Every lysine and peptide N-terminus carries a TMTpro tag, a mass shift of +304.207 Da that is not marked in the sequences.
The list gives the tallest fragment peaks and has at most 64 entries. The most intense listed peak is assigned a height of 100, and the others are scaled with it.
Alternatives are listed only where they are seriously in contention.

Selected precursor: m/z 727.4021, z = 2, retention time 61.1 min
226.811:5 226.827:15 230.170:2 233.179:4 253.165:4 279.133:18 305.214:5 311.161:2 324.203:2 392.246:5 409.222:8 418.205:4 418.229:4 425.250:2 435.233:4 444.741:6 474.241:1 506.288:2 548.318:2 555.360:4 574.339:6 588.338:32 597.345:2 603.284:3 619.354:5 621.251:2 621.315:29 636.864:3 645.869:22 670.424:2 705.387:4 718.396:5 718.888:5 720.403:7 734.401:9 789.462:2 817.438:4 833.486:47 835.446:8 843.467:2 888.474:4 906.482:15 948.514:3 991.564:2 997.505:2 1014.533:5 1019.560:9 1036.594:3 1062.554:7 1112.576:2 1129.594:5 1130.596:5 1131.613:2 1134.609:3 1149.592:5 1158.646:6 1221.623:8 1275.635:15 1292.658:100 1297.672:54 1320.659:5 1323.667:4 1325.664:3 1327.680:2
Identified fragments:
- 833.486: y_7
- 588.338: b_8++
- 621.315: b_3
- 279.133: y_2
- 906.482: b_6
- 1019.560: b_7
- 734.401: b_4
- 835.446: b_5
- 1062.554: y_9
- 720.403: y_6
- 1158.646: b_8-NH3
- 718.888: precursor-NH3++
- 718.396: precursor-H2O++
- 392.246: b_1
- 619.354: y_5
- 305.214: cleaved tag
- 435.233: y_3
- 817.438: b_5-H2O
- 418.205: y_3-NH3
- 888.474: b_6-H2O
- 636.864: b_9++
- 948.514: y_8
- 548.318: y_4
- 506.288: b_2
Proposed sequence: SNDITALRPY (99%)
Backbone bonds with an ion: 9 of 9
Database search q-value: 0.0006
Cleavage: one end was not made by the enzyme

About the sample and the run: The digesting enzyme was trypsin. Instrument for these spectra: Orbitrap Fusion Lumos.